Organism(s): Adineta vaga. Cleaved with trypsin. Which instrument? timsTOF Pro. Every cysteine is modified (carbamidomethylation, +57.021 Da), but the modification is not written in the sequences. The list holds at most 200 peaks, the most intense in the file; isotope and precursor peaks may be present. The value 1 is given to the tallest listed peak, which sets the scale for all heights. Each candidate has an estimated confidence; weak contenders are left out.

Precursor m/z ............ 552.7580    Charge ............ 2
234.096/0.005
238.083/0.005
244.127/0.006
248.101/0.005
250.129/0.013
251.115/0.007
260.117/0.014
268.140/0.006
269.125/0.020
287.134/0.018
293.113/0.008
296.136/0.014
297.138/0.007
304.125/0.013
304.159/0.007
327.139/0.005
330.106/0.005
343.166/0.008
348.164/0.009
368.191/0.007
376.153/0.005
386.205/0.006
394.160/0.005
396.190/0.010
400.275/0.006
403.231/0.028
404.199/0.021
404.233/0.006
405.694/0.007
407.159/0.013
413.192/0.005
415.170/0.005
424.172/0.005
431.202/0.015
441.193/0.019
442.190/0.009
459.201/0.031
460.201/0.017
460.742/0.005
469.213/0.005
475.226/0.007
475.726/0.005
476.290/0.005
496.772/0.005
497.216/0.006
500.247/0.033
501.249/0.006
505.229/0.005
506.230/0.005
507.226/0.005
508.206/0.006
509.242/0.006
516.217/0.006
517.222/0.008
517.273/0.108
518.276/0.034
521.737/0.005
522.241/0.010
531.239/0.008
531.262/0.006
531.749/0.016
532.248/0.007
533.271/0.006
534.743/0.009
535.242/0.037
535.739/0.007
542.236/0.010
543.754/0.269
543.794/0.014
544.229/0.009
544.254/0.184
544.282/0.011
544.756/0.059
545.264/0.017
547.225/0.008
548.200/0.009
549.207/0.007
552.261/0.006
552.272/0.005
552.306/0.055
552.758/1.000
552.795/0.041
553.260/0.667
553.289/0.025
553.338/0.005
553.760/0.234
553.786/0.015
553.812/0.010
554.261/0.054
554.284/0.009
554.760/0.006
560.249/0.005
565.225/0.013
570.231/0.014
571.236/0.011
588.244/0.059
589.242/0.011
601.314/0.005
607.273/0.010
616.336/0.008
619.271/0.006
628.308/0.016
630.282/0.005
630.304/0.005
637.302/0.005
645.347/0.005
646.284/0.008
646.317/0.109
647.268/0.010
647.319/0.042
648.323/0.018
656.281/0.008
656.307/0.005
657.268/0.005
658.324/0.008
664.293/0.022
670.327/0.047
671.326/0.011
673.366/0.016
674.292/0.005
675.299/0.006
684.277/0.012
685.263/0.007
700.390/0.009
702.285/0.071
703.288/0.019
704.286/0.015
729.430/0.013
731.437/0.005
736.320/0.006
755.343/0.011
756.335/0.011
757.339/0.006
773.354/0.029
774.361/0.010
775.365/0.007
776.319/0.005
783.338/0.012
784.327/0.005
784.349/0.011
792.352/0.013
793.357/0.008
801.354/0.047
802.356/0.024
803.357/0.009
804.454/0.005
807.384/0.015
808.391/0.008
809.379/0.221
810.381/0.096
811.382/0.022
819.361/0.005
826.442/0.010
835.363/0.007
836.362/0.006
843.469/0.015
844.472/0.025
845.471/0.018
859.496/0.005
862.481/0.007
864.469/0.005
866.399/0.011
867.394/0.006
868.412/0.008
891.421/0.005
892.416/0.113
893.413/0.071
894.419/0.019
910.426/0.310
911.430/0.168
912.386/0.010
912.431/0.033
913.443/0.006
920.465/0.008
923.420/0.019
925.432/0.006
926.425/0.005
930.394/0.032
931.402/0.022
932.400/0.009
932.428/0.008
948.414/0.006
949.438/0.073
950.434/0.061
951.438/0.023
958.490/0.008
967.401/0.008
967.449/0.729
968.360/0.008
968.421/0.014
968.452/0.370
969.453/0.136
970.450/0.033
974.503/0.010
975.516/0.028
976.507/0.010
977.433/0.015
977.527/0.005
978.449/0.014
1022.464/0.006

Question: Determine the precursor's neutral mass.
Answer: In daltons, 1103.501, from (m/z − 1.00728) × 2.

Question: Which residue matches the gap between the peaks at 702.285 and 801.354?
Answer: gap=99.069; residue=valine (V); residue mass=99.068

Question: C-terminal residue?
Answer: Arginine (R).

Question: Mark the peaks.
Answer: 552.758 (precursor^2+), 967.449 (y8), 553.260 (precursor^2+ iso1), 968.452 (y8 iso1), 910.426 (y7), 543.754 (precursor-18^2+), 553.760 (precursor^2+ iso2), 809.379 (y6), 544.254 (precursor-18^2+ iso1), 911.430 (y7 iso1), 969.453 (y8 iso2), 892.416 (y7-18), 646.317 (y5), 517.273 (y4), 810.381 (y6 iso1), 949.438 (y8-18), 702.285 (b6), 893.413 (y7-18 iso1), 950.434 (y8-18 iso1), 588.244 (b5), 544.756 (precursor-18^2+ iso2), 554.261 (precursor^2+ iso3), 801.354 (b7), 647.319 (y5 iso1), 518.276 (y4 iso1), 970.450 (y8 iso3), 500.247 (y4-17), 912.431 (y7 iso2), 930.394 (b8), 459.201 (b4), 773.354 (a7), 403.231 (y3), 802.356 (b7 iso1), 951.438 (y8-18 iso2), 931.402 (b8 iso1), 811.382 (y6 iso2), 441.193 (b4-18), 703.288 (b6 iso1), 894.419 (y7-18 iso2), 287.134 (y2-17), 648.323 (y5 iso2), 460.201 (b4 iso1), 628.308 (y5-18), 704.286 (b6 iso2), 431.202 (a4), 296.136 (b3), 570.231 (b5-18), 407.159 (internal YEN), 792.352 (y6-17), 783.338 (b7-18), 684.277 (b6-18), 589.242 (b5 iso1), 571.236 (b5-18 iso1), 774.361 (a7 iso1), 396.190 (y6-18^2+), 912.386 (b8-18), 932.400 (b8 iso2), 803.357 (b7 iso2), 793.357 (y6-17 iso1), 293.113 (internal YE), 775.365 (a7 iso2), 685.263 (b6-17), 304.159 (y2), 475.226 (y8-18^2+), 508.206 (internal TYEN), 501.249 (y4-17 iso1), 913.443 (y7 iso3), 268.140 (a3), 404.233 (y3 iso1), 386.205 (y3-17), 674.292 (a6), 376.153 (internal TYE-18), 560.249 (a5), 394.160 (internal TYE), 475.726 (y8-18^2+ iso1), 784.327 (b7-17)

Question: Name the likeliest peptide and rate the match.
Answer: HGTYENVER
Chance of being right: 99%
Could also be: none in contention

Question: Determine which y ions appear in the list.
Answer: y2, y3, y4, y5, y6, y7 and y8.